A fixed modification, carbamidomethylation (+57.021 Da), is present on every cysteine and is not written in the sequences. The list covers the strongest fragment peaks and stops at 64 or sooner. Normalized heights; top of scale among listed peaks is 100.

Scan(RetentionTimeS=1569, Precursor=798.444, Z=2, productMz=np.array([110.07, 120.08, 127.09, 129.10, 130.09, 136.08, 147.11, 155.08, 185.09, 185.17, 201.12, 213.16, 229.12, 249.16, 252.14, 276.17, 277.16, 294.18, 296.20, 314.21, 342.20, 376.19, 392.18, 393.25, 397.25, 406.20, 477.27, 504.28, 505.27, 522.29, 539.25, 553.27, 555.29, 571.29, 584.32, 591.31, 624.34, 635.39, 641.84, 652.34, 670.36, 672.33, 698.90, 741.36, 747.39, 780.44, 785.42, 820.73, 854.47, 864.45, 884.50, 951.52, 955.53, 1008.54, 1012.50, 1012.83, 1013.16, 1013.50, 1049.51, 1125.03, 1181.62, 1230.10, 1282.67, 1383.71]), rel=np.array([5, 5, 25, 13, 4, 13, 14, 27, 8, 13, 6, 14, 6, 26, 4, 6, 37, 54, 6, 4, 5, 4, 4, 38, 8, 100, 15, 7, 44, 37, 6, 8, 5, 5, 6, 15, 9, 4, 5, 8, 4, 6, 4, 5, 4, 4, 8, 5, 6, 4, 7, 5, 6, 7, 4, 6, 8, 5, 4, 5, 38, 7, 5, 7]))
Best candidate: VLTTPEAVLTGHTEK, probability 99%
Elemental formula: C70H118N18O24
Intensity explained: 23%
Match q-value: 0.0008
Residues the ladder does not order: V1-L2, P5-E6, G11-E14
Marked peaks: 110.07 immonium H | 129.10 y1-H2O | 130.09 y1-NH3 | 147.11 y1 | 185.17 a2 | 213.16 b2 | 296.20 b3-H2O | 314.21 b3 | 397.25 b4-H2O | 571.29 y5 | 591.31 y11^2 | 641.84 y12^2 | 672.33 y6 | 785.42 y7 | 884.50 y8 | 955.53 y9 | 1181.62 y11 | 1282.67 y12 | 1383.71 y13

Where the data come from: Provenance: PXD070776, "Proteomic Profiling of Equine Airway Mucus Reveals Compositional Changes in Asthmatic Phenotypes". Origin (species): Equus caballus. Sample details: material: airway mucus from bronchoalveolar lavage fluid; extract: Alcian Blue precipitated mucus pellet, FASP tryptic digest. Digest: trypsin. Note that the data were acquired on Q Exactive HF with HCD fragmentation.